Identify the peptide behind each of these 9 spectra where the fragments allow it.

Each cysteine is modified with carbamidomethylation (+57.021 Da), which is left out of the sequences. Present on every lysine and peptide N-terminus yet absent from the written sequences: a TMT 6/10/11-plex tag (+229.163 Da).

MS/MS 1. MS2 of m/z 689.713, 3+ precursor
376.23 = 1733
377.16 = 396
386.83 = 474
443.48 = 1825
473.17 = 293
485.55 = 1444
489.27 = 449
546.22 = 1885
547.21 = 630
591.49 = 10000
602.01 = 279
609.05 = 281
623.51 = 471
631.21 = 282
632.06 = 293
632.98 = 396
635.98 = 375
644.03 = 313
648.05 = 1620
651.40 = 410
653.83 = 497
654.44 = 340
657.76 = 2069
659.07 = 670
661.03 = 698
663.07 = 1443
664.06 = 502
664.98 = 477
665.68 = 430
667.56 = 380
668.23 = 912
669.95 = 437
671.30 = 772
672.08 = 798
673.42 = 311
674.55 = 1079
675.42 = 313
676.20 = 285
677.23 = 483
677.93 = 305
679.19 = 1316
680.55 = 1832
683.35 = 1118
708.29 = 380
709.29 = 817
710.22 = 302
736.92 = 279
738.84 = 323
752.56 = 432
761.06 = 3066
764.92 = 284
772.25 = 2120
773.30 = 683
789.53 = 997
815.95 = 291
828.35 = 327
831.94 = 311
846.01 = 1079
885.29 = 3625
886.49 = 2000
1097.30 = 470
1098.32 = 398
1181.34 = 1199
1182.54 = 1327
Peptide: ADENILPDPYYGLK as its M+1 isotope
Conf.: very strong
Bonds covered: 6 of 13
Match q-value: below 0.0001
Explained peaks:
376.23 = 1733 y1
377.16 = 396 y1 M+1
386.83 = 474 unknown
443.48 = 1825 unknown
473.17 = 293 unknown
485.55 = 1444 unknown
489.27 = 449 y2
546.22 = 1885 y3
547.21 = 630 y3 M+1
591.49 = 10000 y8 2+
602.01 = 279 unknown
609.05 = 281 unknown
623.51 = 471 unknown
631.21 = 282 a4
632.06 = 293 unknown
632.98 = 396 unknown
635.98 = 375 unknown
644.03 = 313 unknown
648.05 = 1620 y9 2+
651.40 = 410 unknown
653.83 = 497 unknown
654.44 = 340 unknown
657.76 = 2069 unknown
659.07 = 670 unknown
661.03 = 698 unknown
663.07 = 1443 unknown
664.06 = 502 unknown
664.98 = 477 unknown
665.68 = 430 unknown
667.56 = 380 unknown
668.23 = 912 unknown
669.95 = 437 unknown
671.30 = 772 unknown
672.08 = 798 unknown
673.42 = 311 unknown
674.55 = 1079 unknown
675.42 = 313 unknown
676.20 = 285 unknown
677.23 = 483 unknown
677.93 = 305 unknown
679.19 = 1316 b10 2+
680.55 = 1832 unknown
683.35 = 1118 precursor-H2O 3+
708.29 = 380 unknown
709.29 = 817 y4
710.22 = 302 y4 M+1
736.92 = 279 unknown
738.84 = 323 unknown
752.56 = 432 unknown
761.06 = 3066 b11 2+ or y11 2+
764.92 = 284 unknown
772.25 = 2120 b5
773.30 = 683 b5 M+1
789.53 = 997 b12 2+
815.95 = 291 unknown
828.35 = 327 unknown
831.94 = 311 unknown
846.01 = 1079 b13 2+
885.29 = 3625 b6
886.49 = 2000 b6 M+1
1097.30 = 470 unknown
1098.32 = 398 unknown
1181.34 = 1199 unknown
1182.54 = 1327 unknown

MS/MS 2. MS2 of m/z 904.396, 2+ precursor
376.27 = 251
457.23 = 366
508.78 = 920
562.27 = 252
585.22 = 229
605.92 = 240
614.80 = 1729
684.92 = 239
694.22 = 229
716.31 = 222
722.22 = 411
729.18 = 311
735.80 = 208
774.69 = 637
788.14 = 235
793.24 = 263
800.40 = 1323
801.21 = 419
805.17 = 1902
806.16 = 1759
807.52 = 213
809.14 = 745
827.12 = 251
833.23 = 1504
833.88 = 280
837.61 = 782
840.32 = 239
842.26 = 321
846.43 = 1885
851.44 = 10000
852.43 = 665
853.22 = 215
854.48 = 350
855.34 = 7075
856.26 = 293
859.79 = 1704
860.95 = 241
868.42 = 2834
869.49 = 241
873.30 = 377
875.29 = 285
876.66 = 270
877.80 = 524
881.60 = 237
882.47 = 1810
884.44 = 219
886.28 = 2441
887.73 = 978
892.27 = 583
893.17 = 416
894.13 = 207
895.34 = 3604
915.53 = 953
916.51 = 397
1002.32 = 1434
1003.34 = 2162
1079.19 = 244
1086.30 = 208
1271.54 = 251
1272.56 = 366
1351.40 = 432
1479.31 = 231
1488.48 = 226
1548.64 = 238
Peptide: VQQGSADSPGDDTEGD as its M+1 isotope
Conf.: strong
Bonds covered: 7 of 15
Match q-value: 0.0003
Explained peaks:
376.27 = 251 unknown
457.23 = 366 b2
508.78 = 920 unknown
562.27 = 252 unknown
585.22 = 229 b3
605.92 = 240 unknown
614.80 = 1729 unknown
684.92 = 239 unknown
694.22 = 229 unknown
716.31 = 222 unknown
722.22 = 411 unknown
729.18 = 311 b5
735.80 = 208 unknown
774.69 = 637 unknown
788.14 = 235 unknown
793.24 = 263 unknown
800.40 = 1323 b6
801.21 = 419 b6 M+1
805.17 = 1902 y8
806.16 = 1759 unknown
807.52 = 213 unknown
809.14 = 745 unknown
827.12 = 251 unknown
833.23 = 1504 unknown
833.88 = 280 unknown
837.61 = 782 unknown
840.32 = 239 unknown
842.26 = 321 unknown
846.43 = 1885 unknown
851.44 = 10000 unknown
852.43 = 665 unknown
853.22 = 215 unknown
854.48 = 350 unknown
855.34 = 7075 unknown
856.26 = 293 unknown
859.79 = 1704 unknown
860.95 = 241 unknown
868.42 = 2834 unknown
869.49 = 241 unknown
873.30 = 377 unknown
875.29 = 285 unknown
876.66 = 270 unknown
877.80 = 524 unknown
881.60 = 237 unknown
882.47 = 1810 unknown
884.44 = 219 unknown
886.28 = 2441 unknown
887.73 = 978 unknown
892.27 = 583 y9
893.17 = 416 y9 M+1
894.13 = 207 unknown
895.34 = 3604 unknown
915.53 = 953 b7
916.51 = 397 b7 M+1
1002.32 = 1434 b8
1003.34 = 2162 unknown
1079.19 = 244 unknown
1086.30 = 208 unknown
1271.54 = 251 b11
1272.56 = 366 unknown
1351.40 = 432 unknown
1479.31 = 231 unknown
1488.48 = 226 unknown
1548.64 = 238 unknown

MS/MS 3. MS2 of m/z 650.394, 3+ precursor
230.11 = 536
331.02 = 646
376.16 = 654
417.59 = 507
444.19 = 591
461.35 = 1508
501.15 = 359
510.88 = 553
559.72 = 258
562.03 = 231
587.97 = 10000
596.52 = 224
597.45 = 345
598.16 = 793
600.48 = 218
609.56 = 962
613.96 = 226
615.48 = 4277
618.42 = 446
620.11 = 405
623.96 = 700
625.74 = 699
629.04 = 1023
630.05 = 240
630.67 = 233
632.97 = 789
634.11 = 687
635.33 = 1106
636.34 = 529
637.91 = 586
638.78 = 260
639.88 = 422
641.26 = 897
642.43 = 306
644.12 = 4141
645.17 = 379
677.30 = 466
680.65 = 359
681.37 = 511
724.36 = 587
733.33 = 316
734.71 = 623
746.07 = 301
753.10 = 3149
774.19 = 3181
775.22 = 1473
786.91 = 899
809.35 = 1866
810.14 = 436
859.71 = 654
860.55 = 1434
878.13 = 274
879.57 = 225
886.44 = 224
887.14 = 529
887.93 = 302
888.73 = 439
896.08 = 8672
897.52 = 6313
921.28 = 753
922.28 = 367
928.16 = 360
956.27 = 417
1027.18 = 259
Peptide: TIGSGEPGVSTKK as its M+1 isotope
Conf.: very strong
Bonds covered: 8 of 12
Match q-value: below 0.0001
Explained peaks:
230.11 = 536 unknown
331.02 = 646 b1
376.16 = 654 y1
417.59 = 507 unknown
444.19 = 591 b2
461.35 = 1508 y4 2+
501.15 = 359 b3
510.88 = 553 unknown
559.72 = 258 unknown
562.03 = 231 unknown
587.97 = 10000 y7 2+ or b4
596.52 = 224 unknown
597.45 = 345 unknown
598.16 = 793 unknown
600.48 = 218 unknown
609.56 = 962 unknown
613.96 = 226 unknown
615.48 = 4277 unknown
618.42 = 446 unknown
620.11 = 405 unknown
623.96 = 700 unknown
625.74 = 699 unknown
629.04 = 1023 unknown
630.05 = 240 unknown
630.67 = 233 unknown
632.97 = 789 unknown
634.11 = 687 unknown
635.33 = 1106 unknown
636.34 = 529 unknown
637.91 = 586 unknown
638.78 = 260 unknown
639.88 = 422 unknown
641.26 = 897 unknown
642.43 = 306 unknown
644.12 = 4141 precursor-H2O 3+
645.17 = 379 unknown
677.30 = 466 unknown
680.65 = 359 unknown
681.37 = 511 unknown
724.36 = 587 y10 2+
733.33 = 316 y2
734.71 = 623 unknown
746.07 = 301 unknown
753.10 = 3149 y11 2+
774.19 = 3181 b6
775.22 = 1473 b6 M+1
786.91 = 899 b12 2+
809.35 = 1866 y12 2+
810.14 = 436 unknown
859.71 = 654 unknown
860.55 = 1434 unknown
878.13 = 274 unknown
879.57 = 225 unknown
886.44 = 224 unknown
887.14 = 529 unknown
887.93 = 302 unknown
888.73 = 439 unknown
896.08 = 8672 unknown
897.52 = 6313 unknown
921.28 = 753 y4
922.28 = 367 y4 M+1
928.16 = 360 b8
956.27 = 417 unknown
1027.18 = 259 unknown

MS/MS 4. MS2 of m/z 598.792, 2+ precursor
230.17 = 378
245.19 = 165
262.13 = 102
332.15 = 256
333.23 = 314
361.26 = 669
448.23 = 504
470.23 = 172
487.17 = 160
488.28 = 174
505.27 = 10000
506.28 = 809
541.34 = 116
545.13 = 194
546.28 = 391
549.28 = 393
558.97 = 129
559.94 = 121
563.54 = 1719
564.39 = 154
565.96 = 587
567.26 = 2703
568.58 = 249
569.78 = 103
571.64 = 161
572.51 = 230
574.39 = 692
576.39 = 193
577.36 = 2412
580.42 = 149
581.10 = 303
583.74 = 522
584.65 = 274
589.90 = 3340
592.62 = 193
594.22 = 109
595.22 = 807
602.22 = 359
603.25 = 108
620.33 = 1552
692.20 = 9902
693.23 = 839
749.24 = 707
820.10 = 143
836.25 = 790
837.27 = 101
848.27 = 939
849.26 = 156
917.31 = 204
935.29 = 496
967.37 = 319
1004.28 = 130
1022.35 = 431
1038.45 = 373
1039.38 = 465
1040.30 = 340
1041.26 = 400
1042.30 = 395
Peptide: MSEN[Deamidated]GVSSR
Conf.: very strong
Bonds covered: 6 of 8
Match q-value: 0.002
Explained peaks:
230.17 = 378 unknown
245.19 = 165 unknown
262.13 = 102 unknown
332.15 = 256 y3-NH3
333.23 = 314 a1
361.26 = 669 b1
448.23 = 504 unknown
470.23 = 172 unknown
487.17 = 160 unknown
488.28 = 174 unknown
505.27 = 10000 y5
506.28 = 809 y5 M+1
541.34 = 116 unknown
545.13 = 194 unknown
546.28 = 391 unknown
549.28 = 393 a3
558.97 = 129 unknown
559.94 = 121 unknown
563.54 = 1719 unknown
564.39 = 154 unknown
565.96 = 587 unknown
567.26 = 2703 unknown
568.58 = 249 unknown
569.78 = 103 unknown
571.64 = 161 unknown
572.51 = 230 unknown
574.39 = 692 unknown
576.39 = 193 unknown
577.36 = 2412 b3
580.42 = 149 unknown
581.10 = 303 unknown
583.74 = 522 unknown
584.65 = 274 unknown
589.90 = 3340 precursor-H2O 2+
592.62 = 193 unknown
594.22 = 109 unknown
595.22 = 807 unknown
602.22 = 359 y6-H2O
603.25 = 108 unknown
620.33 = 1552 y6
692.20 = 9902 b4
693.23 = 839 b4 M+1
749.24 = 707 unknown
820.10 = 143 unknown
836.25 = 790 y8
837.27 = 101 y8 M+1
848.27 = 939 b6
849.26 = 156 b6 M+1
917.31 = 204 b7-H2O
935.29 = 496 b7
967.37 = 319 unknown
1004.28 = 130 unknown
1022.35 = 431 b8
1038.45 = 373 unknown
1039.38 = 465 unknown
1040.30 = 340 unknown
1041.26 = 400 unknown
1042.30 = 395 unknown

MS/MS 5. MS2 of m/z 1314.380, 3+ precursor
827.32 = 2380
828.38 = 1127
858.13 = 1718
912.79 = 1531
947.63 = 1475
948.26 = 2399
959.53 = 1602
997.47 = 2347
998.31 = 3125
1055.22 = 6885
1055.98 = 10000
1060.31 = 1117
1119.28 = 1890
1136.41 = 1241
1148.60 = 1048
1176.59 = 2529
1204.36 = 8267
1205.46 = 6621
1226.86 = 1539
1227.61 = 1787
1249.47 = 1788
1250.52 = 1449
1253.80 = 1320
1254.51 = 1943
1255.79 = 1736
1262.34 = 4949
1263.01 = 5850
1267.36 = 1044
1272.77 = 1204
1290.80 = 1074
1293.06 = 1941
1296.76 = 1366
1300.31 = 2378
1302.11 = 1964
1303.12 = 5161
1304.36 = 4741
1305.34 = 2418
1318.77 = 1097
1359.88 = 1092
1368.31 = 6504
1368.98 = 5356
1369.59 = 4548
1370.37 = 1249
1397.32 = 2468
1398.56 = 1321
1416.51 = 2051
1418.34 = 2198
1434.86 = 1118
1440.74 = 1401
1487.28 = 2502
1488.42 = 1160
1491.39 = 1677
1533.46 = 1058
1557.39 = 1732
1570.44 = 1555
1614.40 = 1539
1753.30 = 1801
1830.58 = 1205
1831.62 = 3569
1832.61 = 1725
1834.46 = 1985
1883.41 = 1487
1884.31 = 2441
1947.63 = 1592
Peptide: RIQSIPLVIGQFLEAVDQNTAIVGSTTGSNYYVR as its M+2 isotope
Conf.: strong
Next best: RIQSIPLVIGQFLEAVDQN[Deamidated]TAIVGSTTGSNYYVR as its M+1 isotope [very weak]
The 1 Da shift has two readings: isotope or deamidation.
Bonds covered: 14 of 33
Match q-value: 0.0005
Explained peaks under the best match:
827.32 = 2380 b5
828.38 = 1127 b5 M+1
858.13 = 1718 y7
912.79 = 1531 unknown
947.63 = 1475 unknown
948.26 = 2399 unknown
959.53 = 1602 y8
997.47 = 2347 b16 2+
998.31 = 3125 unknown
1055.22 = 6885 b17 2+
1055.98 = 10000 unknown
1060.31 = 1117 y9
1119.28 = 1890 b18 2+
1136.41 = 1241 b8
1148.60 = 1048 unknown
1176.59 = 2529 unknown
1204.36 = 8267 y11
1205.46 = 6621 y11 M+1
1226.86 = 1539 b20 2+
1227.61 = 1787 unknown
1249.47 = 1788 b9
1250.52 = 1449 b9 M+1
1253.80 = 1320 unknown
1254.51 = 1943 unknown
1255.79 = 1736 unknown
1262.34 = 4949 b21 2+
1263.01 = 5850 unknown
1267.36 = 1044 unknown
1272.77 = 1204 unknown
1290.80 = 1074 unknown
1293.06 = 1941 unknown
1296.76 = 1366 unknown
1300.31 = 2378 unknown
1302.11 = 1964 unknown
1303.12 = 5161 unknown
1304.36 = 4741 unknown
1305.34 = 2418 unknown
1318.77 = 1097 b22 2+
1359.88 = 1092 unknown
1368.31 = 6504 b23 2+
1368.98 = 5356 unknown
1369.59 = 4548 unknown
1370.37 = 1249 unknown
1397.32 = 2468 unknown
1398.56 = 1321 unknown
1416.51 = 2051 y13
1418.34 = 2198 unknown
1434.86 = 1118 b11
1440.74 = 1401 unknown
1487.28 = 2502 unknown
1488.42 = 1160 unknown
1491.39 = 1677 unknown
1533.46 = 1058 unknown
1557.39 = 1732 unknown
1570.44 = 1555 unknown
1614.40 = 1539 unknown
1753.30 = 1801 unknown
1830.58 = 1205 y17
1831.62 = 3569 unknown
1832.61 = 1725 unknown
1834.46 = 1985 unknown
1883.41 = 1487 unknown
1884.31 = 2441 unknown
1947.63 = 1592 unknown

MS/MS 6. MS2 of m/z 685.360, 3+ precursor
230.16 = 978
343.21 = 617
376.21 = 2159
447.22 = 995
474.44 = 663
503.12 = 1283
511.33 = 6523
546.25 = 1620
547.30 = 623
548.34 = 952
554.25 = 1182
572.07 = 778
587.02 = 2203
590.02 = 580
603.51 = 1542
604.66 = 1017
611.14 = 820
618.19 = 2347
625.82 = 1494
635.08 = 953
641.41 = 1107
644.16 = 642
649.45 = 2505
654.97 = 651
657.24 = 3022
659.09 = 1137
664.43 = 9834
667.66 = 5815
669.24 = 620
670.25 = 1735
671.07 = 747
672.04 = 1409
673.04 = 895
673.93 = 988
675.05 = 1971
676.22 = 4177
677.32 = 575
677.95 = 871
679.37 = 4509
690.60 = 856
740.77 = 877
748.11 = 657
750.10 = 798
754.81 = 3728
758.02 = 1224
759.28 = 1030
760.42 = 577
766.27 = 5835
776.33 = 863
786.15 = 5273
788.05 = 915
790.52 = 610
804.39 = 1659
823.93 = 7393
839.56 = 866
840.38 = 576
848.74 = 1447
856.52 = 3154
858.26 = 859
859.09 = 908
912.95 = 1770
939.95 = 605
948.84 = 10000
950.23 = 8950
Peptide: unknown

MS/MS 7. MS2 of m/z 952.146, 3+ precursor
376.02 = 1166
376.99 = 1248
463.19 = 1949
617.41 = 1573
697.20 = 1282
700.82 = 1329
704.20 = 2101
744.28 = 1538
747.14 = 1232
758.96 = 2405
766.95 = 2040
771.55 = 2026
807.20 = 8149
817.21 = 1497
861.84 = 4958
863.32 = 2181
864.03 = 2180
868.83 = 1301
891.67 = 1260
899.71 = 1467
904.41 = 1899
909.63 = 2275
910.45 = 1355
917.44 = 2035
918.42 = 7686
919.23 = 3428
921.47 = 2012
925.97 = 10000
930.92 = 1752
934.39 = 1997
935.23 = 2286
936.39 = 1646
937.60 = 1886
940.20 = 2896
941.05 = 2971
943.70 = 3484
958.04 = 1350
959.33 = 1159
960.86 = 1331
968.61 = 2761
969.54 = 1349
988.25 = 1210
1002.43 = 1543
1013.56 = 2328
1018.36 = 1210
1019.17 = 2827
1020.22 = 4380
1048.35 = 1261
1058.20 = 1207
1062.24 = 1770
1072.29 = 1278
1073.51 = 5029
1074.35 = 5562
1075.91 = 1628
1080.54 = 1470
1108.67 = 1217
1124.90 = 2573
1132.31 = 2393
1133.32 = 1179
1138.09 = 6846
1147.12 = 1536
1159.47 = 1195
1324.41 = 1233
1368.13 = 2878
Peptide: TFHETLN[Deamidated]CCGSNALTTLTTTILR
Conf.: moderate
Explained peaks:
376.02 = 1166 unknown
376.99 = 1248 unknown
463.19 = 1949 unknown
617.41 = 1573 b8 2+
697.20 = 1282 b9 2+
700.82 = 1329 unknown
704.20 = 2101 y6
744.28 = 1538 b4
747.14 = 1232 unknown
758.96 = 2405 unknown
766.95 = 2040 unknown
771.55 = 2026 unknown
807.20 = 8149 unknown
817.21 = 1497 unknown
861.84 = 4958 b13 2+
863.32 = 2181 unknown
864.03 = 2180 unknown
868.83 = 1301 unknown
891.67 = 1260 y16 2+
899.71 = 1467 unknown
904.41 = 1899 unknown
909.63 = 2275 unknown
910.45 = 1355 unknown
917.44 = 2035 unknown
918.42 = 7686 y8
919.23 = 3428 y8 M+1
921.47 = 2012 unknown
925.97 = 10000 unknown
930.92 = 1752 unknown
934.39 = 1997 unknown
935.23 = 2286 unknown
936.39 = 1646 unknown
937.60 = 1886 unknown
940.20 = 2896 unknown
941.05 = 2971 unknown
943.70 = 3484 unknown
958.04 = 1350 unknown
959.33 = 1159 unknown
960.86 = 1331 unknown
968.61 = 2761 b15 2+
969.54 = 1349 unknown
988.25 = 1210 unknown
1002.43 = 1543 y9-NH3
1013.56 = 2328 unknown
1018.36 = 1210 unknown
1019.17 = 2827 b16 2+ or y9
1020.22 = 4380 unknown
1048.35 = 1261 unknown
1058.20 = 1207 unknown
1062.24 = 1770 unknown
1072.29 = 1278 unknown
1073.51 = 5029 b7
1074.35 = 5562 unknown
1075.91 = 1628 b17 2+
1080.54 = 1470 unknown
1108.67 = 1217 unknown
1124.90 = 2573 unknown
1132.31 = 2393 y10
1133.32 = 1179 y10 M+1
1138.09 = 6846 unknown
1147.12 = 1536 unknown
1159.47 = 1195 unknown
1324.41 = 1233 unknown
1368.13 = 2878 unknown

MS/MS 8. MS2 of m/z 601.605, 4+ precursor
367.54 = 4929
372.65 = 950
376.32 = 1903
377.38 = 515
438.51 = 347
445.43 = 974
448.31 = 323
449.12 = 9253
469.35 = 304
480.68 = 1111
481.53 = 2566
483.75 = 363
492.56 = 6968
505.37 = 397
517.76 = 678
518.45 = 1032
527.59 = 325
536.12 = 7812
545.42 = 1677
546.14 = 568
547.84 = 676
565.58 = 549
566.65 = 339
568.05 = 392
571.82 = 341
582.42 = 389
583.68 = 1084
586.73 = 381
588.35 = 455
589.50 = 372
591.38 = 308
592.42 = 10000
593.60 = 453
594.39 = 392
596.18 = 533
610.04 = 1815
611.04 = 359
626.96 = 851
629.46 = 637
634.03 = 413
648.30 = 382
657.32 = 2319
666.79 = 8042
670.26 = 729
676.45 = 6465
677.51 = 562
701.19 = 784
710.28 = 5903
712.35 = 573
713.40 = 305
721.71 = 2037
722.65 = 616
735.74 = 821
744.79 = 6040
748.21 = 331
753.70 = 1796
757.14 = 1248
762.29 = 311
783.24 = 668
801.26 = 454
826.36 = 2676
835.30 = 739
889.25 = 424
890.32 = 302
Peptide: VFLTAQAEELSSYKK as its M+2 isotope
Conf.: very strong
Bonds covered: 9 of 14
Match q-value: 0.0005
Explained peaks:
367.54 = 4929 y2 2+
372.65 = 950 unknown
376.32 = 1903 y1
377.38 = 515 y1 M+1
438.51 = 347 unknown
445.43 = 974 b6 2+
448.31 = 323 a2
449.12 = 9253 y3 2+
469.35 = 304 unknown
480.68 = 1111 b7 2+
481.53 = 2566 unknown
483.75 = 363 unknown
492.56 = 6968 y4 2+
505.37 = 397 unknown
517.76 = 678 unknown
518.45 = 1032 unknown
527.59 = 325 unknown
536.12 = 7812 y5 2+ or b8-H2O 2+
545.42 = 1677 b8 2+
546.14 = 568 unknown
547.84 = 676 unknown
565.58 = 549 unknown
566.65 = 339 unknown
568.05 = 392 unknown
571.82 = 341 unknown
582.42 = 389 unknown
583.68 = 1084 unknown
586.73 = 381 unknown
588.35 = 455 unknown
589.50 = 372 unknown
591.38 = 308 unknown
592.42 = 10000 y6 2+
593.60 = 453 unknown
594.39 = 392 unknown
596.18 = 533 unknown
610.04 = 1815 b9 2+
611.04 = 359 unknown
626.96 = 851 unknown
629.46 = 637 unknown
634.03 = 413 unknown
648.30 = 382 unknown
657.32 = 2319 y7 2+ or b10-H2O 2+
666.79 = 8042 b10 2+
670.26 = 729 unknown
676.45 = 6465 unknown
677.51 = 562 unknown
701.19 = 784 unknown
710.28 = 5903 b11 2+
712.35 = 573 unknown
713.40 = 305 unknown
721.71 = 2037 y8 2+
722.65 = 616 unknown
735.74 = 821 unknown
744.79 = 6040 unknown
748.21 = 331 unknown
753.70 = 1796 b12 2+
757.14 = 1248 y9 2+
762.29 = 311 unknown
783.24 = 668 unknown
801.26 = 454 unknown
826.36 = 2676 unknown
835.30 = 739 unknown
889.25 = 424 unknown
890.32 = 302 unknown

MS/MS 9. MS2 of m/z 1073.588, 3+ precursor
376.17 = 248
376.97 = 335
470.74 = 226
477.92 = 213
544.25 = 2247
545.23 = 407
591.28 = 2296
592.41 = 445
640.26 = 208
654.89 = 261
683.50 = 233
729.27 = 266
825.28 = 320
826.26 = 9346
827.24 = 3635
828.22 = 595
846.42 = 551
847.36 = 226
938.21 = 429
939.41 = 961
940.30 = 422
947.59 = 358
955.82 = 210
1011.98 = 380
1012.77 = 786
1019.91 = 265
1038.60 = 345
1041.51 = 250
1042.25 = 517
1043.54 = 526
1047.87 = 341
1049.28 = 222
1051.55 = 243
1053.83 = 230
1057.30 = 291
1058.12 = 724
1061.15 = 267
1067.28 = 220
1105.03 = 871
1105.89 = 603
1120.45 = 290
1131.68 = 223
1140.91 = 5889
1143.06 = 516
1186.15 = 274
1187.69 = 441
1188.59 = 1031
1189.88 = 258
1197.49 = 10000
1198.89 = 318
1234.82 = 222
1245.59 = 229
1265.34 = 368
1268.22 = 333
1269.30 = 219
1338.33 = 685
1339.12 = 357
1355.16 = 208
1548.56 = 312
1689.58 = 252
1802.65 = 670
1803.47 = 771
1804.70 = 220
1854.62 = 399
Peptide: FTLPGTPVFSYGDELGLQGALPGQPAK
Conf.: very strong
Bonds covered: 11 of 26
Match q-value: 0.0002
Peptide ends: one end was not made by the enzyme
Explained peaks:
376.17 = 248 y1
376.97 = 335 b1
470.74 = 226 unknown
477.92 = 213 unknown
544.25 = 2247 y3
545.23 = 407 y3 M+1
591.28 = 2296 b3
592.41 = 445 b3 M+1
640.26 = 208 unknown
654.89 = 261 y11 2+
683.50 = 233 y12 2+
729.27 = 266 y5
825.28 = 320 unknown
826.26 = 9346 y6
827.24 = 3635 y6 M+1
828.22 = 595 unknown
846.42 = 551 b6
847.36 = 226 b6 M+1
938.21 = 429 unknown
939.41 = 961 y7
940.30 = 422 y7 M+1
947.59 = 358 unknown
955.82 = 210 b16 2+
1011.98 = 380 unknown
1012.77 = 786 unknown
1019.91 = 265 unknown
1038.60 = 345 unknown
1041.51 = 250 unknown
1042.25 = 517 unknown
1043.54 = 526 unknown
1047.87 = 341 unknown
1049.28 = 222 unknown
1051.55 = 243 unknown
1053.83 = 230 unknown
1057.30 = 291 unknown
1058.12 = 724 unknown
1061.15 = 267 unknown
1067.28 = 220 unknown
1105.03 = 871 b19 2+
1105.89 = 603 unknown
1120.45 = 290 unknown
1131.68 = 223 unknown
1140.91 = 5889 b20 2+
1143.06 = 516 unknown
1186.15 = 274 unknown
1187.69 = 441 unknown
1188.59 = 1031 b21-H2O 2+ or b21-NH3 2+
1189.88 = 258 unknown
1197.49 = 10000 b21 2+
1198.89 = 318 unknown
1234.82 = 222 unknown
1245.59 = 229 b22 2+
1265.34 = 368 unknown
1268.22 = 333 unknown
1269.30 = 219 unknown
1338.33 = 685 unknown
1339.12 = 357 unknown
1355.16 = 208 unknown
1548.56 = 312 unknown
1689.58 = 252 unknown
1802.65 = 670 unknown
1803.47 = 771 unknown
1804.70 = 220 unknown
1854.62 = 399 unknown

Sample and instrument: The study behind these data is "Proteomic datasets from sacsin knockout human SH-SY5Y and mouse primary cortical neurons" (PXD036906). Taxon: Mus musculus. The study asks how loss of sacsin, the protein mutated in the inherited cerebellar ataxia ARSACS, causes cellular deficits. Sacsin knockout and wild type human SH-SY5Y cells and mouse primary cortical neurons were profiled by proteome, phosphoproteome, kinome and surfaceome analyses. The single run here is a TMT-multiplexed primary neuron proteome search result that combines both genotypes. Proteolysis was carried out with trypsin. MS2 fragmentation method: CID. The fragment scans are low resolution (about ±0.5 m/z).